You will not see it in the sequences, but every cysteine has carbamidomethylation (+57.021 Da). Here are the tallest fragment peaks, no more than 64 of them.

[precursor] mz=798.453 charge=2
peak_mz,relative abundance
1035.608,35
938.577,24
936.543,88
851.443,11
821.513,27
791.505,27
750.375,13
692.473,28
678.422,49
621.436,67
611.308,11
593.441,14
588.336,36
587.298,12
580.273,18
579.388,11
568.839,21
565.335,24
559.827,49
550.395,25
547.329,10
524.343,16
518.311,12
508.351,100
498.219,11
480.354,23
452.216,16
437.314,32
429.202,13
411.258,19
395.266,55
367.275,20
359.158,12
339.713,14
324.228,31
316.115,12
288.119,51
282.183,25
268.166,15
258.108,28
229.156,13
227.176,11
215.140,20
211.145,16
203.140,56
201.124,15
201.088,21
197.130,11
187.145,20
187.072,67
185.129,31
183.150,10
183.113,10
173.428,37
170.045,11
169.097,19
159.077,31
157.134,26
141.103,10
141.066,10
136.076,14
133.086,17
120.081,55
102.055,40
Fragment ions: y2 = 203.140; b2 = 169.097; b3 = 282.183; b4 = 395.266; b5 = 508.351; b6 = 621.436; b7 = 692.473; b8 = 821.513; b9 = 936.543; b10 = 1035.608; y2-H2O = 185.129; a2 = 141.103; a4 = 367.275; a5 = 480.354; a6 = 593.441; int GEA = 258.108; int TGE = 288.119; int AED = 316.115; int PLL = 324.228; int TGEA = 359.158; int IAED = 429.202; int PLLI = 437.314; int PLLII = 550.395; imm E = 102.055
Proposed sequence: APLLIIAEDVTGEALA
Reliability: confident, 99%
Modified residues: none
Theoretical neutral mass: 1594.8818 Da
Matched intensity: 50%
Bond coverage: 10 of 15
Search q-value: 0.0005
Termini: one end was not made by the enzyme
Order taken from the database: A1-P2, T11-A14, L15-A16

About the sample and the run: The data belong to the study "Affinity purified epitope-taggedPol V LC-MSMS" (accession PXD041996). Source species: Arabidopsis thaliana. Recorded for this sample: strain: T87 cell line; material: cultured cells; genotype: stably expressing 3xFLAG-10xHis-NRPE1 and GFP; extract: anti-FLAG affinity purified Pol V complex; medium: JPL3 medium. Digestion enzyme: trypsin. Fragmentation by HCD; spectra measured on Q Exactive.